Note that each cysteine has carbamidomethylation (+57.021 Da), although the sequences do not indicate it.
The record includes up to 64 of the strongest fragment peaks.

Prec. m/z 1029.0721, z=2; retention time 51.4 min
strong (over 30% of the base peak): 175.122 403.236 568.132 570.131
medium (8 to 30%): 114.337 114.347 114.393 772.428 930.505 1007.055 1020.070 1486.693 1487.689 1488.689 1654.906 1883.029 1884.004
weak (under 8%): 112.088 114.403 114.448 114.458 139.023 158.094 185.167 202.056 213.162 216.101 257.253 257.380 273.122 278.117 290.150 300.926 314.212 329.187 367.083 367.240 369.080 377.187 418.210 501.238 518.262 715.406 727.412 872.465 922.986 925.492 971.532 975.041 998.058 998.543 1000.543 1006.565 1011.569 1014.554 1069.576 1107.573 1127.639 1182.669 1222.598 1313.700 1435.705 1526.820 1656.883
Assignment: VLTAENVMIRPTTIDIDR (0.99)
Theoretical neutral mass: 2056.0987 Da | Matched intensity: 39% | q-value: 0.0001 | Protein match: Quaternary amine transport ATP-binding protein (opuAA, A0A1D2KA31) | Residues: 272-289 | Organism: Brochothrix thermosphacta | Observed mass: 2056.130 Da | Order not shown by the fragments: V1-L2, A4-E5, M8-I9, P11-I14
Peak assignments:
175.122 → y1
403.236 → y3
1654.906 → b15
772.428 → y13++
1020.070 → parent-H2O++
1883.029 → b17
930.505 → y8
1313.700 → y11-NH3
1127.639 → b10
1069.576 → y9-NH3
727.412 → b7
213.162 → b2
518.262 → y4
1182.669 → y10-NH3
185.167 → a2
290.150 → y2
273.122 → y2-NH3
314.212 → b3
715.406 → y12++
112.088 → R-NH3 immonium
922.986 → y16++
501.238 → y4-NH3
158.094 → y1-NH3
367.240 → b4-H2O
872.465 → y15++
971.532 → b9
1526.820 → y13-NH3

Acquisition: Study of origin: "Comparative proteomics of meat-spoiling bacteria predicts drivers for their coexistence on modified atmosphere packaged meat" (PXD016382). The peptides come from proteins digested with trypsin. Acquisition: HCD on Q Exactive HF-X.